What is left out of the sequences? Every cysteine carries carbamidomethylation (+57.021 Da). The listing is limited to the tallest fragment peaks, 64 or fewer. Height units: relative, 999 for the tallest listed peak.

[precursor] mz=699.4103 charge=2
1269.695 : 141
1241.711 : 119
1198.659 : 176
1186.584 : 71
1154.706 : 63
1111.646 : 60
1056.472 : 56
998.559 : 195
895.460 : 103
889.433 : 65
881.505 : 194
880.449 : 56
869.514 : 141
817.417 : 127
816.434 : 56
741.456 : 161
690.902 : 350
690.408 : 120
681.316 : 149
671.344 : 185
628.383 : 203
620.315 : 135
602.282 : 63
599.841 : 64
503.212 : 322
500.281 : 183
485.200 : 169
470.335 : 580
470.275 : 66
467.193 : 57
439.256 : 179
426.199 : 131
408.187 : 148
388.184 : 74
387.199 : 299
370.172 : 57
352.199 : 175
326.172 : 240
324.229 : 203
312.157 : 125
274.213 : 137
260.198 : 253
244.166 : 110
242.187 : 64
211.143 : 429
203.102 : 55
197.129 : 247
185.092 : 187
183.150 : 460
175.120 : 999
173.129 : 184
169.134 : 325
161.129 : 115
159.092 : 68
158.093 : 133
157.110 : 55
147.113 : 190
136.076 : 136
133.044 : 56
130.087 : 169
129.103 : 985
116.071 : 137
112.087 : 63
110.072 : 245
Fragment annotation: y_1 +R 175.120 | y_3 +PD 387.199 | y_4 +L 500.281 | y_5 +K 628.383 | y_6 +I 741.456 | y_7 +Q 869.514 | y_8 +E 998.559 | y_9 +L 1111.646 | y_10 +S 1198.659 | y_10++ 599.841 | y_11 +A 1269.695 | y_1-NH3 158.093 | y_3-NH3 370.172 | b_8-NH3 881.505 | parent-H2O++ 690.408 | parent-NH3++ 690.902 | int(LPD) 326.172 | immonium R-NH3 112.087
Peptide: KASLEQIKLPDR
Conf.: almost certain
Chemical formula: C61H108N18O19
Theoretical neutral mass: 1396.8038 Da
Explained intensity: 32%
Bond coverage: 10 of 11
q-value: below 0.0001
Protein match: Translation machinery-associated protein 20 (NCU08678, Q7S8V7)
Taxon: Neurospora crassa
Order not shown by the fragments: P10-D11

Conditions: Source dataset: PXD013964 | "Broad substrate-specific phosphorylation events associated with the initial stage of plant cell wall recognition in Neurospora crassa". The analysed material came from Neurospora crassa. Sample details: strain: FGSC 2489; genotype: wild type; medium: Vogel's salts, pre-grown on 2% sucrose; treatment: cellobiose; dose: 0.5%; time: 2 minute. Cleavage enzyme: trypsin. What were the spectra measured on? Q Exactive.